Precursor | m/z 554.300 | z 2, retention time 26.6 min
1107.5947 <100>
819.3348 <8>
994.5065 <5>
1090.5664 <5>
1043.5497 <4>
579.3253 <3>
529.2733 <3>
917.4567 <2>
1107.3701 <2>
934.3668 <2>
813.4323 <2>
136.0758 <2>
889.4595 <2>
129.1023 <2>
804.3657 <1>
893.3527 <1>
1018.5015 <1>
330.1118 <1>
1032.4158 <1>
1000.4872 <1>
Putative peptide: RKEDAGRYL - probable, 90%
PTMs: none
Elemental formula: C47H78N16O15
Bonds covered: 2 of 8
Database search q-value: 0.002
Source protein: Polymeric immunoglobulin receptor (PIGR, P01833)
Observed mass: 1106.585 Da
Fragment assignments: imm(Y) at 136.0758, b4 at 529.2733, y5 at 579.3253, b7 at 813.4323, precursor at 1107.5947

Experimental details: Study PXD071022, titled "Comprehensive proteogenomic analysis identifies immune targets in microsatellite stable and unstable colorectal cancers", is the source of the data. Sample origin: Homo sapiens. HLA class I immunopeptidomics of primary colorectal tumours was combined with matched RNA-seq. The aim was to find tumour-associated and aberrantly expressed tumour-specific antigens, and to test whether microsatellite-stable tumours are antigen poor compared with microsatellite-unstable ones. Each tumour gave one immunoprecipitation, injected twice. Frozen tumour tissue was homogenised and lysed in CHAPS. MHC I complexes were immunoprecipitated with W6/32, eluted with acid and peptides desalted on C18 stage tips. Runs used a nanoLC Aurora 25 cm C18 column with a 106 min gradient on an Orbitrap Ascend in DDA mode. Was there a digestion step? No, the peptides were measured without protease treatment. Spectra from Orbitrap Ascend.